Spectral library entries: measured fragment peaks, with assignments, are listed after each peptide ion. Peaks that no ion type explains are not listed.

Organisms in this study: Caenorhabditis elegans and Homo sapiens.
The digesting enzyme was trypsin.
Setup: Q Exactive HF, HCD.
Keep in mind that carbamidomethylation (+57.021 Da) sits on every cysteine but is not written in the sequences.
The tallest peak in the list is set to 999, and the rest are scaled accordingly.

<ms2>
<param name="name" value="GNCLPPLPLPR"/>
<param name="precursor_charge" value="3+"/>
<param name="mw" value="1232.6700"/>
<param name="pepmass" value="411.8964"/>
<mz>86.096 133.043 172.070 175.118 183.149 211.143 255.145 272.171 332.101 385.256 445.185 482.307 525.207 542.233 611.293 622.265 639.296 692.443</mz>
<intensity>518 48 39 148 185 77 212 316 124 32 144 999 78 146 63 38 48 74</intensity>
<label>"imm. L/I" "imm. C(cam)" "b2" "y1" "int(LP-CO)" "int(LP)" "y2-NH3" "y2" "b3" "y3" "b4" "y4" "b5-NH3" "b5" "a6" "b6-NH3" "b6" "y6"</label>
</ms2>
Chance of being right: 0.99

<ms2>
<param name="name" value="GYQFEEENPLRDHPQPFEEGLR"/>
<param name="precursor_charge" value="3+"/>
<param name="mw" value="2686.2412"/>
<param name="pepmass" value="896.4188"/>
<mz>193.097 198.123 221.092 226.118 345.222 349.151 474.267 845.937 847.429 902.954 958.463 967.474 975.485 1023.479 1032.001 1072.538 1087.527 1096.522 1170.059 1209.602 1225.063 1225.568 1234.082 1478.654 1615.697</mz>
<intensity>622 86 292 294 185 238 143 179 999 141 68 146 73 71 202 434 62 326 419 287 64 109 66 142 285</intensity>
<label>"a2" "int(PQ-CO)" "b2" "int(PQ)" "y3" "b3" "y4" "y14++" "y7" "y15++" "y8-NH3" "y16++" "y8" "y17-NH3++" "y17++" "y9" "y18-H2O++" "y18++" "y19++" "y10" "y20-H2O++" "y20-NH3++" "y20++" "b12" "b13"</label>
</ms2>
Chance of being right: 0.99